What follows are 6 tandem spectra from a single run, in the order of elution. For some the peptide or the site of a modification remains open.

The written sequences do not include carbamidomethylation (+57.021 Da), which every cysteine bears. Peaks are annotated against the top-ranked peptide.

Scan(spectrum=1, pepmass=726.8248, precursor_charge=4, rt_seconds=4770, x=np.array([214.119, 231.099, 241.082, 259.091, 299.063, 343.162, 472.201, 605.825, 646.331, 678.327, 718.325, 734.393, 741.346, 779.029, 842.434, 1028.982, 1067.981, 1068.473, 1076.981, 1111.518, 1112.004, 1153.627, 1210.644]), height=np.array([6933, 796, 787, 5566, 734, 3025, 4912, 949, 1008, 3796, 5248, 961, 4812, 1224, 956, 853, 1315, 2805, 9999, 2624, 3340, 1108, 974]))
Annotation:
842.434,y7
1153.627,y10
1210.644,y11
605.825,y11^2
734.393,y13^2
214.119,b2
343.162,b3
472.201,b4
1111.518,y20-H3PO4^2
Leading candidate: NVEEIPS(+79.97)NDEDDEKGPLTPRPESEK (90%)
Theoretical neutral mass: 2903.2710 Da | Mass error: -0.3 ppm | Cleavages seen: 7 of 24 | Order not shown by the fragments: N1-V2, I5-D12, E13-K14, P16-T18, P19-K25

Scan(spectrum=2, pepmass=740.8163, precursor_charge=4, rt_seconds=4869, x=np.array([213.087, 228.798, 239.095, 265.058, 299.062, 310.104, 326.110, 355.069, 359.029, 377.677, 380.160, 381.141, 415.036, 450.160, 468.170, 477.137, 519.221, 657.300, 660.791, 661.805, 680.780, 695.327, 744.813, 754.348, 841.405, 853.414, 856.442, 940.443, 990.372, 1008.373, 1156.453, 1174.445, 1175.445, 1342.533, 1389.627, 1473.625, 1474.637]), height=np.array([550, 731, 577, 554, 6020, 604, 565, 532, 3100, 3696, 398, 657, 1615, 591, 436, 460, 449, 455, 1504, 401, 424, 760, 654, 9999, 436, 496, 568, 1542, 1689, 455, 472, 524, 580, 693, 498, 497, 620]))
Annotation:
657.300,y5
754.348,y6
377.677,y6^2
853.414,y7
940.443,y8
1008.373,b8
680.780,b12^2
1473.625,b13
1389.627,y13-H3PO4
695.327,y13-H3PO4^2
213.087,b2-CH4SO
990.372,b8-H2O
1174.445,b10-H2O
1175.445,b10-NH3
1342.533,b12-H2O
265.058,internal PS(+79.97)
477.137,internal PS(+79.97)PD
1474.637,b13+i
Leading candidate: EM(+15.99)SYQHSEPSPALPS(+79.97)PDASVPSEHER (90%)
Theoretical neutral mass: 2959.2331 Da | Mass error: +1.0 ppm | Cleavages seen: 7 of 25 | Order not shown by the fragments: E1-E8, P9-A12, P14-A18, S22-R26

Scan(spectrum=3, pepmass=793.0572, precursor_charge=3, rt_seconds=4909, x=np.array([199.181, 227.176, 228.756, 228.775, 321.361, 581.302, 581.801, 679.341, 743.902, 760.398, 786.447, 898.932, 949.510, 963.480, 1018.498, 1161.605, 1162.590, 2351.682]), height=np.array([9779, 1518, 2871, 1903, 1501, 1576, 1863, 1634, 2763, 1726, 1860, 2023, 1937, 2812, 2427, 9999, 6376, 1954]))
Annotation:
786.447,y7
949.510,y8
1161.605,y10
581.302,y10^2
227.176,b2
898.932,y17-H3PO4^2
199.181,a2
760.398,p-H3PO4^3
581.801,y10^2+i
Leading candidate: LIQKDS(+79.97)IGSGHPDYSVQTPVR (55%); alternatively LIQKDSIGS(+79.97)GHPDYSVQTPVR (35%)
The peaks do not settle the modification site.

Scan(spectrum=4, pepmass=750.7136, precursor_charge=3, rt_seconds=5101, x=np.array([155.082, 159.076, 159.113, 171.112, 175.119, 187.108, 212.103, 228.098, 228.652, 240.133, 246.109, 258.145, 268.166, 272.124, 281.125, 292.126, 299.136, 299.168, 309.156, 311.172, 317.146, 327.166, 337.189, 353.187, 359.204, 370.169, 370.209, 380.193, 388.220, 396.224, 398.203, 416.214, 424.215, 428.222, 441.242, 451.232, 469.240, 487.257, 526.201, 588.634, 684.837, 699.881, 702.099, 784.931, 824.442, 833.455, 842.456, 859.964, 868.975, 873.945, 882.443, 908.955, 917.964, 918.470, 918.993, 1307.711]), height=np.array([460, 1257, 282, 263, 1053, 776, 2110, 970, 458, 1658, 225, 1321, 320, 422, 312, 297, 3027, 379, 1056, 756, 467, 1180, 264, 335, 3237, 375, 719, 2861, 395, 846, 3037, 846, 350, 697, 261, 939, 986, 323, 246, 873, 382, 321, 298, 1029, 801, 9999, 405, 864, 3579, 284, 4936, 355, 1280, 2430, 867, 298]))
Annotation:
175.119,y1
359.204,y3
526.201,y4
684.837,y13^2
882.443,y17^2
917.964,y18^2
159.076,b2
317.146,b4
416.214,b5
487.257,b6
428.222,y4-H3PO4
699.881,y14-H3PO4^2
784.931,y16-H3PO4^2
833.455,y17-H3PO4^2
868.975,y18-H3PO4^2
908.955,y18-H2O^2
212.103,b3-H2O
299.136,b4-H2O
469.240,b6-H2O
388.220,a5
155.082,internal PG
159.113,internal SV-CO
171.112,internal VA
187.108,internal SV
228.098,internal SAS-H2O
240.133,internal ASV-H2O
246.109,internal SAS
258.145,internal ASV
268.166,internal VAP
396.224,internal PGLQ
918.470,y18^2+i
Leading candidate: ASASVAPGLQSSASAAVIRS(+79.97)PSR (30%); alternatively ASASVAPGLQS(+79.97)SASAAVIRSPSR (25%); alternatively ASASVAPGLQSSAS(+79.97)AAVIRSPSR (25%); alternatively ASASVAPGLQSS(+79.97)ASAAVIRSPSR (20%)
The peaks do not settle the modification site.

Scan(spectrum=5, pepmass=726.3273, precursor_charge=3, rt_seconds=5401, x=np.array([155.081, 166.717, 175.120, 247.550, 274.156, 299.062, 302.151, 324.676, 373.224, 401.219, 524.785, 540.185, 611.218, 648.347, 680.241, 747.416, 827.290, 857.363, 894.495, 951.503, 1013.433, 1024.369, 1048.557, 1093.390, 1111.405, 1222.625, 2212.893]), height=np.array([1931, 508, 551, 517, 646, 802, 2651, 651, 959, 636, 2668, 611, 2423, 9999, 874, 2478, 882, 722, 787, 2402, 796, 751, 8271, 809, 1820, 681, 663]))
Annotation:
175.120,y1
648.347,y5
324.676,y5^2
747.416,y6
894.495,y7
951.503,y8
1048.557,y9
524.785,y9^2
1222.625,y11
540.185,b4
611.218,b5
827.290,b7
680.241,b6-H2O
857.363,b8-H3PO4
1024.369,b9-H2O
1111.405,b10-H2O
155.081,internal PG
302.151,internal PGF
401.219,internal PGFV
Leading candidate: RTS(+79.97)DASEQSSPGFVPNYVR (50%); alternatively RT(+79.97)SDASEQSSPGFVPNYVR (45%)
The peaks do not settle the modification site.

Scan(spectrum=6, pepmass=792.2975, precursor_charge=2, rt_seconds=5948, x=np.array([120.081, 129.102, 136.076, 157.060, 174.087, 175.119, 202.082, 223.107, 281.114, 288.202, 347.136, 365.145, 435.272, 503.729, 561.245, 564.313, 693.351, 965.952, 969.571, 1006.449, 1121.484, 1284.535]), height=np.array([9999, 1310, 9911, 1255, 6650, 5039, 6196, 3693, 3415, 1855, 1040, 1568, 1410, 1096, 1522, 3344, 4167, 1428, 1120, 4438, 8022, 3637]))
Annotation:
175.119,y1
288.202,y2
435.272,y3
564.313,y4
693.351,y5
202.082,b2
365.145,b3
1006.449,y8-H3PO4
503.729,y8-H3PO4^2
1121.484,y9-H3PO4
561.245,y9-H3PO4^2
1284.535,y10-H3PO4
347.136,b3-H2O
174.087,a2
120.081,immonium F
136.076,immonium Y
Leading candidate: NSYDS(+79.97)DEEEFLR (99%)
Theoretical neutral mass: 1582.5825 Da | Mass error: -1.3 ppm | Cleavages seen: 7 of 11 | Order not shown by the fragments: N1-S2, D4-E7

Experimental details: The sample analysed here came from Caenorhabditis elegans. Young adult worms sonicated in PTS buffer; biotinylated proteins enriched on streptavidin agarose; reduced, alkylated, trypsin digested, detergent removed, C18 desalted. The sample: material: whole animals, neuronal proteins labelled by TurboID; genotype: pan-neuronal pkc-1(A160E) gain of function; pan-neuronal TurboID; time: young adult; extract: streptavidin-enriched proteins, phosphopeptides. The sample was digested using trypsin. Peptides were fragmented with HCD and the spectra were recorded on Q Exactive HF.